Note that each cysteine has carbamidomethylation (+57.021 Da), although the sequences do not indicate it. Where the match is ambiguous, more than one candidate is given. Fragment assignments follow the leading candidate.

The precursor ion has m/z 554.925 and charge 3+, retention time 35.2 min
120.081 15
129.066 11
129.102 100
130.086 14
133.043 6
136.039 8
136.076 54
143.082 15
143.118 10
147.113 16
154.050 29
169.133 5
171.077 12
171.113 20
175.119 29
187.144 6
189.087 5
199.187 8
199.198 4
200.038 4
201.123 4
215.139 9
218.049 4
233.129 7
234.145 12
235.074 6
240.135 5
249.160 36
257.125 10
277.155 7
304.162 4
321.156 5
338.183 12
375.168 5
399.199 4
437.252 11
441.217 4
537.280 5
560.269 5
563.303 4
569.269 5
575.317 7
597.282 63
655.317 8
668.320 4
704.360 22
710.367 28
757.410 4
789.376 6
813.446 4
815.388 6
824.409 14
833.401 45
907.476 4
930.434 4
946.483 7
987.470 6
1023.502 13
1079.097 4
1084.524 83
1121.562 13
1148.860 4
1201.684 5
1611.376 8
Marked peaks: {"175.119": "y1 +R", "338.183": "y2 +Y", "437.252": "y3 +V", "597.282": "y4 +C", "710.367": "y5 +I", "824.409": "y6 +N", "987.470": "y7 +Y", "1084.524": "y8 +P", "235.074": "b2 +SM[+15.9949]", "321.156": "y2-17", "171.077": "b2-64", "375.168": "int. PYN", "133.043": "imm C(cam)", "136.076": "imm Y"}
Proposed peptide: SM[+15.9949]SEKPYNICVYR
Match confidence: near certain, 99%
Runners-up: none found
Mods: oxidation on M2; Elemental formula: C71H111N19O23S2; Calculated monoisotopic mass: 1661.7542 Da; Intensity explained: 37%; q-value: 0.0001

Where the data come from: This sample is of Schistosoma mansoni origin. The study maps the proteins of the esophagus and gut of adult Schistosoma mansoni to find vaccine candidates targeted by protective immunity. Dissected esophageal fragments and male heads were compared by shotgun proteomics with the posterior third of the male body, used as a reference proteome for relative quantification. Experimental condition: material: esophageal fragment; time: adult, 45 days after mouse infection. The peptides come from proteins digested with trypsin.